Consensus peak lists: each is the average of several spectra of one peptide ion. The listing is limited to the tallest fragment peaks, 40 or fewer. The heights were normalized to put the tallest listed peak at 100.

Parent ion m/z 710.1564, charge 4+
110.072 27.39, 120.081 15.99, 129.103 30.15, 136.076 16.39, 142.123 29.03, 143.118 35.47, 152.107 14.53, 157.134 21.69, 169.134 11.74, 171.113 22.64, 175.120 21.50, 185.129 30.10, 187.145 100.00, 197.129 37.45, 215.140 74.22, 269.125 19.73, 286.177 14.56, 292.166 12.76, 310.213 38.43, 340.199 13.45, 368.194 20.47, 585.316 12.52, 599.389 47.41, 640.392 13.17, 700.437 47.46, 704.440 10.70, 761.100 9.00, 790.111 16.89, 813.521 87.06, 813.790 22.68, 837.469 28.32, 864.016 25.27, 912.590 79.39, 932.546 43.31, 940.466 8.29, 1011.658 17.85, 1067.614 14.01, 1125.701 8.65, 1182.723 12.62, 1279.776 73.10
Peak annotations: {"175.12": "y1", "599.39": "y5", "700.44": "y6", "813.52": "y7", "912.59": "y8", "1011.66": "y9", "1125.70": "y10", "1182.72": "y11", "1279.78": "y12", "640.39": "y12^2", "704.44": "y13^2", "864.02": "y16^2", "932.55": "y17^2", "1067.61": "y20^2", "761.10": "y21^3", "790.11": "y22^3", "813.79": "y23^3", "837.47": "y24^3", "215.14": "b2", "197.13": "b2-H2O", "310.21": "b3-H2O", "187.15": "a2", "157.13": "int IA-CO", "185.13": "int IA", "269.13": "int PGN", "286.18": "int TIA", "292.17": "int YK", "368.19": "int PGNV", "110.07": "immonium H", "120.08": "immonium F", "136.08": "immonium Y"}
Matches: {"LTIAASFGNVHGVYKPGNVVLTPTILR": "confident"}
Elemental formula: C131H213N35O35; Explained intensity: 85%; Cleavages seen: 18 of 26; Order not shown by the fragments: L1-T2, G8-V10, G12-Y14, P23-L26

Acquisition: Source species: Escherichia coli. Frag. method: HCD.